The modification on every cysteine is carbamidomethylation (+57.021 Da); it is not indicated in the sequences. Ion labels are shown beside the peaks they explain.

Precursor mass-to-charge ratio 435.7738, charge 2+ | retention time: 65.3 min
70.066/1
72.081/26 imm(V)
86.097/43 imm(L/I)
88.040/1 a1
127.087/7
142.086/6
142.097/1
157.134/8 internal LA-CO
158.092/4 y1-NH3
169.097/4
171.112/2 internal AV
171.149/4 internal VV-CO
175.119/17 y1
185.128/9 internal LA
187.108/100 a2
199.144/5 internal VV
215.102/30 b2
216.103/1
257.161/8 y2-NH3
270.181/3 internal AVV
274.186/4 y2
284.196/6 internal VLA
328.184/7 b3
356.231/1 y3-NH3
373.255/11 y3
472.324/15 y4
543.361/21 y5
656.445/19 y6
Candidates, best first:
1. DVLAVVVR	almost certain, 98%
Monoisotopic mass: 869.5335 Da
Precursor mass error: -0.5 ppm
Cleavages seen: 6 of 7
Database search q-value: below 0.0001
Observed mass: 869.533 Da
Residues whose order the peaks leave open: D1-V2

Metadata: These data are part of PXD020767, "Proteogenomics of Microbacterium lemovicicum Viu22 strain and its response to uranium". Sample organism: Microbacterium sp. LEw-1055. Sample details: strain: Viu22. Digestion enzyme: trypsin. Instrument: Q Exactive HF.